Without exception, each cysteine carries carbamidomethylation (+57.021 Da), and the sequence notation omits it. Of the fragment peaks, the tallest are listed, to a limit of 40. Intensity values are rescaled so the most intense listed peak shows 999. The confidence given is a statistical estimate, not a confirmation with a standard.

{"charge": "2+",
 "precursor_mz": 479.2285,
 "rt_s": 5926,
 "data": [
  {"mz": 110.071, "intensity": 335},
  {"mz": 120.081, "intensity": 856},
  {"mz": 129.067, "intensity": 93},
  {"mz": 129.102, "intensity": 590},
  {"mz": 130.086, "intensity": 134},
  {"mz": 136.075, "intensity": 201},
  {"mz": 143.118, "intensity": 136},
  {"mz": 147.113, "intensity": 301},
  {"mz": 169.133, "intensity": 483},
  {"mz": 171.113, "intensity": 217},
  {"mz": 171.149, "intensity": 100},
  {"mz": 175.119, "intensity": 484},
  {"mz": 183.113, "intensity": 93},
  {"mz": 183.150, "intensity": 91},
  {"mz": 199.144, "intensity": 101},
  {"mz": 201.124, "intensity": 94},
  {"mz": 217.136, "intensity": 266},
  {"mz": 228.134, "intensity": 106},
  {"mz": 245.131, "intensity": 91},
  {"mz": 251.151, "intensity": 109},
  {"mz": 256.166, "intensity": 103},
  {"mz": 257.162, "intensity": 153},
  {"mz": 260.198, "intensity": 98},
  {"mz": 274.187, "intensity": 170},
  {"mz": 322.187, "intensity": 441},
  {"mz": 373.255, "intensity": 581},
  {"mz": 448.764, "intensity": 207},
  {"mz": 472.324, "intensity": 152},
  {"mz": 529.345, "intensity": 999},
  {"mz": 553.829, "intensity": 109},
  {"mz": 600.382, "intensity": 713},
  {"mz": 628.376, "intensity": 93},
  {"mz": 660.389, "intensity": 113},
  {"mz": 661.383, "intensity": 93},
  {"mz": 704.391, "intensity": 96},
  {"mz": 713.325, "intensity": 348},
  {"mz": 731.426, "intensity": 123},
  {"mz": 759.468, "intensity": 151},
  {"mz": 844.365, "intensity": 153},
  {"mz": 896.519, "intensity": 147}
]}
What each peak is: {"y1 +R": 175.119, "y2 +F": 322.187, "y5 +FED": 713.325, "y6 +M": 844.365, "b2 +LM": 245.131, "a2": 217.136, "immonium F": 120.081}
Interpretation: LMFEDFR 95%
Mods: none
Precursor error: -0.1 ppm
Backbone bonds with an ion: 4 of 6
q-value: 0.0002
Protein match: Prolyl 3-hydroxylase OGFOD1 (Ogfod1, Q3U0K8)
Location: 118-124
Protein's organism: Mus musculus
Observed mass: 956.442 Da

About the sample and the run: Sample from Mus musculus. Digestion was done with trypsin. Instrument used: Orbitrap Exploris 480. Fragmentation used: HCD.